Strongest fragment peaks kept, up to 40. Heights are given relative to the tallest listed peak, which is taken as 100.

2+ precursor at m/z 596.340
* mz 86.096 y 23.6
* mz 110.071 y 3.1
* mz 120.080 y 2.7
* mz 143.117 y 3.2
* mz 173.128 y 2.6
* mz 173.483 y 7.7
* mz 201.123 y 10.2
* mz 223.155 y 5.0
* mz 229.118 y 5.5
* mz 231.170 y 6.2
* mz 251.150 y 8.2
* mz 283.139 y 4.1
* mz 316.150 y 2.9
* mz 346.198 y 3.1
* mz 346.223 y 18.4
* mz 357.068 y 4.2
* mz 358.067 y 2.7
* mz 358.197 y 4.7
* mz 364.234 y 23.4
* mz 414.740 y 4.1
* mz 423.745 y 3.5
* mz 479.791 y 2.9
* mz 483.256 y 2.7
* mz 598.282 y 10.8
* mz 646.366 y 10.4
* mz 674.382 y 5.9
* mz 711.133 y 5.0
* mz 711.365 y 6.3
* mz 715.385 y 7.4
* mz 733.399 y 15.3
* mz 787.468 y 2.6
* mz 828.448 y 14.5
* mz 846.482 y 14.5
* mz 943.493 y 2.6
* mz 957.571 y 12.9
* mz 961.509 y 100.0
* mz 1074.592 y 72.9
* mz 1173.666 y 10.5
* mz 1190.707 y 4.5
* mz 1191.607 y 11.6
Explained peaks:
231.17  y2 +LV
346.20  y3 +D
828.45  y8
251.15  b2 +HI
364.23  b3 +L
646.37  b6 +PGQ
733.40  b7 +S
846.48  b8 +I
423.75  b8++
961.51  b9 +D
1074.59  b10 +L
346.22  b3-H2O
715.39  b7-H2O
358.20  b7-H2O++
414.74  b8-H2O++
943.49  b9-H2O
223.16  a2
173.13  internal SI-CO
201.12  internal SI
229.12  internal ID
283.14  internal PGQ
316.15  internal SID
483.26  internal PGQSI
598.28  internal PGQSID
86.10  imm(L/I)
110.07  imm(H)
Putative peptide: HILPGQSIDLV
Estimated confidence: 0.99
Molecular formula: C54H90N14O16
Theoretical neutral mass: 1190.6659 Da
Matched intensity: 82%
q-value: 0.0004
Organism: Homo sapiens
Neutral mass: 1190.665 Da
Stretches of unproven order: H1-I2, P4-Q6

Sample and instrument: organism=Homo sapiens. Conditions of this sample: run type: fraction series; strain: SK-N-MC expressing HLA-A*02:01; material: cells; health: Ewing sarcoma; treatment: untreated; extract: HLA class I peptides (bb7.2 immunoprecipitation); fraction: 5. Digestion protocol: none (no protease). Mass spectrometer: Orbitrap Fusion.